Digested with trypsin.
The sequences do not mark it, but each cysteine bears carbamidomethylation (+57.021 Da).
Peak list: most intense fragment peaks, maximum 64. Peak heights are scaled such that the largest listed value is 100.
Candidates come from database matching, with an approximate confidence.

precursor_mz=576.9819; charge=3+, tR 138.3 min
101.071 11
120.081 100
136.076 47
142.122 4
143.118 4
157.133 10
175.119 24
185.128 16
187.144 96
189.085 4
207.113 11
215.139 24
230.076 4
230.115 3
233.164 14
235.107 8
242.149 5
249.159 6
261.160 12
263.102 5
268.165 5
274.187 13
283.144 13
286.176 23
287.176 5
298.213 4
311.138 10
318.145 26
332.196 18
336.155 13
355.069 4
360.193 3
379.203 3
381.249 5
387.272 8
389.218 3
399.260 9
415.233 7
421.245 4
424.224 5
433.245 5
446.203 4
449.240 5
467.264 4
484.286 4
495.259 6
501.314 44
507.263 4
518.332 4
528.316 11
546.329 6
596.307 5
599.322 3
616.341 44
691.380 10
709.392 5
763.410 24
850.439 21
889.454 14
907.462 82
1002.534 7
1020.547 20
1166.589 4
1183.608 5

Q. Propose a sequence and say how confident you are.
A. TIALFYLGSFDNIVR
Confidence: 0.99

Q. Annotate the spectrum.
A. F immonium (120.081), a2 (187.144), y8 (907.462), Y immonium (136.076), y4 (501.314), y5 (616.341), b2 (215.139), y6 (763.410), y1 (175.119), b3 (286.176), y7 (850.439), y9 (1020.547), int. ALF (332.196), int. IA (185.128), y8-H2O (889.454), int. LF-CO (233.164), int. FY-CO (283.144), y2 (274.187), int. LF (261.160), int. SF-CO (207.113), b5-H2O (528.316), b6-H2O (691.380), int. FY (311.138), int. IA-CO (157.133), b4 (399.260), int. SF (235.107), y3 (387.272), y9-H2O (1002.534), b5 (546.329), int. ALFY (495.259), y10 (1183.608), int. FD (263.102), b4-H2O (381.249), b6 (709.392), int. LFY (424.224), b3-H2O (268.165), a5 (518.332), y4-NH3 (484.286), int. IAL (298.213), y10-NH3 (1166.589), int. DN (230.076)

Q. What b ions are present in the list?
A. b2, b3, b4, b5 and b6.

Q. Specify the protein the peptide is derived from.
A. 3-ketodihydrosphingosine reductase (Kdsr, Q6GV12), residues 302 to 316.

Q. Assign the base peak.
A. Identity of m/z 120.081: F immonium - the immonium ion of phenylalanine.